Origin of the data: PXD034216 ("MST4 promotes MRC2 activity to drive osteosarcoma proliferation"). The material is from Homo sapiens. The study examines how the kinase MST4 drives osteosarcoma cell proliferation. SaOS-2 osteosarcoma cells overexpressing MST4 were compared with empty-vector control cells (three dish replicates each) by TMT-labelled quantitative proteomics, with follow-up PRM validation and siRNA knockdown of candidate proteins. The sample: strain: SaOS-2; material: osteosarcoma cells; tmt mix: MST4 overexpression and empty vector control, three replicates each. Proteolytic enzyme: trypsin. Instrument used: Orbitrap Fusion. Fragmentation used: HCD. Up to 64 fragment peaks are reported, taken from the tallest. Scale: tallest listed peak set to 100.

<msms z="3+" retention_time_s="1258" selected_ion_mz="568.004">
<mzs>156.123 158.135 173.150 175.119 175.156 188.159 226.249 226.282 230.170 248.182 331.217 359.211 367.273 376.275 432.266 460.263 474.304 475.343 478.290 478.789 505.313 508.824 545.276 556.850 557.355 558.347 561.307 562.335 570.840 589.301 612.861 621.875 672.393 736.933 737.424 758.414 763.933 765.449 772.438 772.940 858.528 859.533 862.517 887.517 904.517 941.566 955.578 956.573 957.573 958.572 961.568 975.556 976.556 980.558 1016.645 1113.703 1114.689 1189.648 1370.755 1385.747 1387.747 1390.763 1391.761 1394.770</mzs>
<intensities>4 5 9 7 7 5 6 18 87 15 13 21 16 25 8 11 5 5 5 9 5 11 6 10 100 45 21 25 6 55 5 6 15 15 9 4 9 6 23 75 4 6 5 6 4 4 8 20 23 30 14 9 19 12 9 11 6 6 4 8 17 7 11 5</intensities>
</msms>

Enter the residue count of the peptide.
9 amino acid residues.

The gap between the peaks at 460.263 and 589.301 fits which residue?
The gap equals 129.038 and corresponds to glutamate (E), which has a residue mass of 129.043.

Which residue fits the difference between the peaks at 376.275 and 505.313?
For a gap of 129.038, the match is glutamate (E), with residue mass 129.043.

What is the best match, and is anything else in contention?
1. (tmt)-ETEPPK(tmt)GEK(tmt) - 99%

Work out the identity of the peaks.
- 230.170: cleaved tag
- 331.217: a(1)+
- 359.211: b(1)+
- 376.275: y(1)+
- 432.266: a(2)+
- 460.263: b(2)+
- 505.313: y(2)+
- 508.824: y(5)++
- 557.355: y(6)++
- 561.307: a(3)+
- 562.335: y(3)+
- 570.840: b(6)++
- 589.301: b(3)+
- 612.861: y(7)-H2O++
- 621.875: y(7)++
- 672.393: y(8)++
- 1016.645: y(5)+
- 1113.703: y(6)+

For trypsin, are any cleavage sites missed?
1 (after K6).

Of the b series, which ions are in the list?
b1, b2, b3 and b6.